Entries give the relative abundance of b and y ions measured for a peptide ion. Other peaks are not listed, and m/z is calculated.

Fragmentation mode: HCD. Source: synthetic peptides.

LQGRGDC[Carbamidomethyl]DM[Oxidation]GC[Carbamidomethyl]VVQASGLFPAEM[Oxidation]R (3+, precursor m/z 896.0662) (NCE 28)
(175.119) 0.053 y1
(242.150) 0.112 b2
(299.171) 0.056 b3
(310.147) 0.066 y5++
(322.154) 0.101 y2
(383.681) 0.050 y6++
(440.223) 0.043 y7++
(451.197) 0.031 y3
(451.693) 0.024 b8++
(455.272) 0.049 b4
(522.234) 0.062 y4
(525.211) 0.037 b9++
(553.721) 0.089 b10++
(611.798) 0.023 y11++
(619.287) 1.000 y5
(627.321) 0.079 b6
(633.737) 0.343 b11++
(683.271) 0.305 b12++
(732.805) 0.153 b13++
(766.355) 0.557 y6
(787.352) 0.055 b7
(796.834) 0.132 b14++
(832.353) 0.200 b15++
(875.869) 0.029 b16++
(879.439) 0.170 y7
(902.378) 0.120 b8
(904.380) 0.077 b17++
(936.461) 0.408 y8
(960.922) 0.033 b18++
(1023.493) 0.576 y9
(1049.414) 0.108 b9
(1094.530) 0.444 y10
(1106.435) 0.058 b10
(1222.589) 0.351 y11
(1266.466) 0.094 b11
(1321.657) 0.129 y12
(1365.534) 0.150 b12
(1464.603) 0.145 b13
(1592.661) 0.028 b14

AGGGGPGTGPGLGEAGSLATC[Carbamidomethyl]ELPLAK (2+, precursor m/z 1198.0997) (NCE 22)
(147.113) 0.031 y1
(218.150) 0.098 y2
(300.130) 0.024 b5
(428.287) 1.000 y4
(454.204) 0.083 b7
(541.371) 0.182 y5
(555.252) 0.310 b8
(612.274) 0.227 b9
(670.413) 0.069 y6
(766.348) 0.068 b11
(830.444) 0.123 y7
(879.432) 0.347 b12
(920.977) 0.108 y19++
(931.492) 0.198 y8
(936.453) 0.055 b13
(971.501) 0.056 y20++
(1002.529) 0.290 y9
(1048.538) 0.584 y22++
(1065.496) 0.170 b14
(1077.049) 0.187 y23++
(1105.560) 0.089 y24++
(1115.613) 0.090 y10
(1134.070) 0.190 y25++
(1136.533) 0.181 b15
(1162.581) 0.043 y26++
(1193.555) 0.071 b16
(1202.645) 0.092 y11
(1259.666) 0.242 y12
(1280.587) 0.034 b17
(1330.703) 0.189 y13
(1393.671) 0.083 b18
(1459.746) 0.080 y14
(1464.708) 0.092 b19
(1516.768) 0.317 y15
(1565.755) 0.034 b20
(1840.947) 0.172 y19
(1967.913) 0.086 b23

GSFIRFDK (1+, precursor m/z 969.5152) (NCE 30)
(292.129) 0.053 b3
(405.213) 0.016 b4
(409.208) 0.025 y3
(561.314) 0.140 b5
(708.383) 0.075 b6
(823.410) 1.000 b7
(912.494) 0.014 y7

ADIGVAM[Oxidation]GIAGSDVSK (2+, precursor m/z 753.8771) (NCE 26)
(147.113) 0.054 y1
(187.071) 0.039 b2
(234.145) 0.211 y2
(300.155) 0.083 b3
(333.213) 0.075 y3
(357.177) 0.540 b4
(448.240) 0.073 y4
(456.245) 0.462 b5
(490.740) 0.061 y10++
(526.258) 0.146 y11++
(527.282) 0.175 b6
(535.272) 0.066 y5
(575.792) 0.053 y12++
(592.294) 0.385 y6
(604.303) 0.147 y13++
(660.845) 0.422 y14++
(663.331) 0.624 y7
(674.318) 0.126 b7
(718.359) 0.015 y15++
(731.339) 0.061 b8
(776.415) 0.099 y8
(833.436) 0.560 y9
(844.423) 0.094 b9
(915.460) 0.060 b10
(972.482) 0.012 b11
(980.472) 0.387 y10
(1051.509) 1.000 y11
(1059.514) 0.009 b12
(1150.577) 0.104 y12
(1174.541) 0.013 b13
(1207.599) 0.235 y13
(1273.609) 0.018 b14
(1320.683) 0.012 y14
(1360.641) 0.004 b15

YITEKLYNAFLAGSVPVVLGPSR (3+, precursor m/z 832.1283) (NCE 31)
(175.119) 0.015 y1
(277.155) 0.067 b2
(359.204) 0.026 y3
(378.202) 0.022 b3
(412.753) 0.117 y8++
(416.225) 0.107 y4
(513.269) 0.018 b8++
(529.309) 0.063 y5
(548.787) 0.086 b9++
(622.322) 0.081 b10++
(628.378) 0.066 y6
(635.340) 0.025 b5
(678.864) 0.070 b11++
(714.382) 0.033 b12++
(727.446) 0.023 y7
(742.893) 0.011 b13++
(748.424) 0.030 b6
(786.409) 0.016 b14++
(824.499) 1.000 y8
(911.487) 0.037 b7
(923.567) 0.052 y9
(994.570) 0.013 y19++
(1010.599) 0.060 y10
(1025.530) 0.035 b8
(1067.621) 0.231 y11
(1096.567) 0.109 b9
(1138.658) 0.147 y12
(1243.636) 0.109 b10
(1251.742) 0.030 y13
(1356.720) 0.021 b11

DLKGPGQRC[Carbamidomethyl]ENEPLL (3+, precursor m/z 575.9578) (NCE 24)
(132.102) 0.218 y1
(229.118) 0.009 b2
(245.186) 0.034 y2
(342.239) 0.133 y3
(414.235) 0.005 b4
(571.275) 0.025 b10++
(628.296) 0.100 b11++
(685.330) 0.007 y12++
(692.817) 1.000 b12++
(741.344) 0.138 b13++
(749.378) 0.012 y13++
(797.886) 0.577 b14++

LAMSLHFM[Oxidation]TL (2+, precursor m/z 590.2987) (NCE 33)
(132.102) 0.138 y1
(185.128) 1.000 b2
(233.150) 0.281 y2
(316.169) 0.022 b3
(380.185) 0.042 y3
(403.201) 0.034 b4
(524.751) 0.019 b9++
(527.253) 0.063 y4
(653.344) 0.109 b6
(664.312) 0.415 y5
(777.396) 0.127 y6
(800.412) 0.249 b7
(864.428) 0.486 y7
(947.448) 0.120 b8
(995.469) 0.631 y8
(1048.495) 0.141 b9
(1066.506) 0.441 y9

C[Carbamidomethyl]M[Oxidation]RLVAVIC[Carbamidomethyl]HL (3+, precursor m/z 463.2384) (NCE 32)
(132.102) 0.037 y1
(232.591) 0.290 b3++
(269.161) 1.000 y2
(271.641) 0.022 y4++
(289.133) 0.369 b4++
(321.176) 0.033 y5++
(338.667) 0.170 b5++
(374.186) 0.119 b6++
(423.720) 0.012 b7++
(429.191) 0.726 y3
(464.174) 0.315 b3
(540.821) 0.017 y9++
(542.276) 0.467 y4
(577.258) 0.329 b4
(614.339) 0.015 y10++
(641.344) 0.236 y5
(676.327) 0.196 b5
(712.381) 0.348 y6
(747.364) 0.315 b6
(811.449) 0.015 y7
(846.432) 0.091 b7
(959.516) 0.040 b8

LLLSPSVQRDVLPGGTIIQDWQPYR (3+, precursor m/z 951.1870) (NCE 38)
(175.119) 0.286 y1
(227.175) 0.801 b2
(338.182) 0.040 y2
(340.259) 0.071 b3
(427.292) 0.051 b4
(435.235) 0.510 y3
(563.294) 0.107 y4
(749.373) 1.000 y5
(765.889) 0.011 y13++
(864.400) 0.198 y6
(992.458) 0.281 y7
(1105.542) 0.287 y8
(1109.631) 0.173 b10
(1164.608) 0.024 y20++
(1208.700) 0.138 b11
(1213.135) 0.119 y21++
(1218.627) 0.089 y9
(1256.651) 0.080 y22++
(1313.193) 0.057 y23++
(1319.674) 0.033 y10
(1321.784) 0.190 b12
(1376.696) 0.046 y11
(1433.717) 0.080 y12
(1530.770) 0.253 y13
(1633.927) 0.013 b16
(1643.854) 0.035 y14
(1742.922) 0.019 y15

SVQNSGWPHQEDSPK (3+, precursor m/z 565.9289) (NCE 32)
(147.113) 0.045 y1
(187.108) 0.282 b2
(244.166) 0.164 y2
(315.166) 0.068 b3
(331.198) 0.173 y3
(420.696) 0.157 y7++
(446.225) 0.042 y4
(469.222) 0.876 y8++
(562.262) 0.088 y9++
(575.267) 0.103 y5
(590.773) 0.109 y10++
(634.289) 0.224 y11++
(683.295) 0.022 b12++
(691.310) 0.243 y12++
(703.326) 0.177 y6
(755.339) 0.142 y13++
(840.385) 0.132 y7
(937.437) 1.000 y8
(1123.517) 0.025 y9
(1180.538) 0.049 y10
(1267.570) 0.054 y11

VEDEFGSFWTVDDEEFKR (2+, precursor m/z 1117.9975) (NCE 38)
(175.119) 0.709 y1
(229.118) 0.457 b2
(303.214) 0.147 y2
(344.145) 0.608 b3
(450.282) 0.350 y3
(473.188) 0.171 b4
(579.325) 0.294 y4
(620.256) 0.025 b5
(662.812) 0.018 y10++
(708.367) 0.978 y5
(764.310) 0.051 b7
(823.394) 0.896 y6
(938.421) 0.598 y7
(1037.490) 0.467 y8
(1138.537) 1.000 y9
(1324.617) 0.764 y10
(1471.685) 0.259 y11
(1558.717) 0.101 y12
(1615.739) 0.212 y13
(1762.807) 0.015 y14

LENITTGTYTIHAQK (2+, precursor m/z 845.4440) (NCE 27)
(147.113) 0.052 y1
(243.134) 0.236 b2
(275.171) 0.063 y2
(346.208) 0.156 y3
(357.177) 0.811 b3
(470.261) 0.218 b4
(483.267) 0.310 y4
(560.293) 0.011 y10++
(571.309) 0.120 b5
(596.352) 0.083 y5
(610.817) 0.085 y11++
(667.359) 0.044 y12++
(672.356) 0.061 b6
(697.399) 0.121 y6
(724.381) 0.237 y13++
(729.378) 0.020 b7
(772.391) 0.012 b14++
(788.902) 0.058 y14++
(830.425) 0.016 b8
(860.462) 0.149 y7
(961.510) 0.117 y8
(993.489) 0.018 b9
(1018.532) 0.512 y9
(1119.579) 0.575 y10
(1220.627) 1.000 y11
(1333.711) 0.098 y12
(1344.679) 0.053 b12
(1415.717) 0.027 b13
(1447.754) 0.085 y13
(1543.775) 0.017 b14

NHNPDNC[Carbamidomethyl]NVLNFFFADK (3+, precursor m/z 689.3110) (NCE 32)
(147.113) 0.211 y1
(252.109) 0.454 b2
(262.140) 0.112 y2
(333.177) 0.334 y3
(346.641) 0.170 b6++
(366.152) 0.310 b3
(426.656) 0.214 b7++
(480.245) 0.413 y4
(533.212) 0.332 b9++
(578.232) 0.140 b5
(627.314) 0.300 y5
(774.382) 0.437 y6
(852.305) 0.191 b7
(888.425) 0.884 y7
(966.348) 0.468 b8
(1001.509) 1.000 y8
(1065.417) 0.222 b9
(1100.578) 0.102 y9

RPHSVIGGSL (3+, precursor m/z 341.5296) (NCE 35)
(110.071) 0.395 imm H
(132.102) 0.680 y1
(196.114) 0.190 b3++
(219.134) 0.093 y2
(239.630) 0.556 b4++
(254.161) 0.695 b2
(289.164) 0.195 b5++
(345.706) 0.027 b6++
(374.217) 0.094 b7++
(391.220) 0.271 b3
(478.252) 0.774 b4
(577.320) 1.000 b5
(690.405) 0.052 b6
(747.426) 0.058 b7
(804.448) 0.195 b8